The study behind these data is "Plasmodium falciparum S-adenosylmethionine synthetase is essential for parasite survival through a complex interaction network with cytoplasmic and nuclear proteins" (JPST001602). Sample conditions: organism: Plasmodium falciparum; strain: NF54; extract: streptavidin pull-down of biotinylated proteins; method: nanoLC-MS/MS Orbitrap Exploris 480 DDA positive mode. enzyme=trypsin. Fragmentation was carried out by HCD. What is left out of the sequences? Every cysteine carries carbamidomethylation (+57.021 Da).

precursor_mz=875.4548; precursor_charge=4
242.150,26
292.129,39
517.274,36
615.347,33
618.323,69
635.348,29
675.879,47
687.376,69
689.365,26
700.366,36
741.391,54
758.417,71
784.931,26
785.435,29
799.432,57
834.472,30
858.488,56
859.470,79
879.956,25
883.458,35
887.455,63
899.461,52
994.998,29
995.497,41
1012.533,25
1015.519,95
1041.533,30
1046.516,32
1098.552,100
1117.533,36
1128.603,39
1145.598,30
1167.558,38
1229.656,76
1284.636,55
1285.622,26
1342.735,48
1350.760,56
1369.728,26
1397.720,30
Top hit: SPNVKDEIYVSGADIENVSLTAALIHQSVLCR
How sure: 60%
Lower-ranked matches: none of these (confidence 40%)
Fragment ions: 675.879 y12-H2O++, 784.931 y14++, 785.435 y14++ M+1, 834.472 y15++, 883.458 b8, 899.461 y7, 995.497 y8-NH3, 1012.533 y8, 1046.516 b9, 1145.598 b10, 1350.760 y12-H2O
Further peaks fit a co-eluting peptide: RVEESVVNQGWITLQEAGINLDR (3+), giving 517.274 y4, 700.366 b6, 758.417 y7, 799.432 b7, 1015.519 y9, 1041.533 b9, 1128.603 y10, 1229.656 y11, 1284.636 b11, 1342.735 y12, 1397.720 b12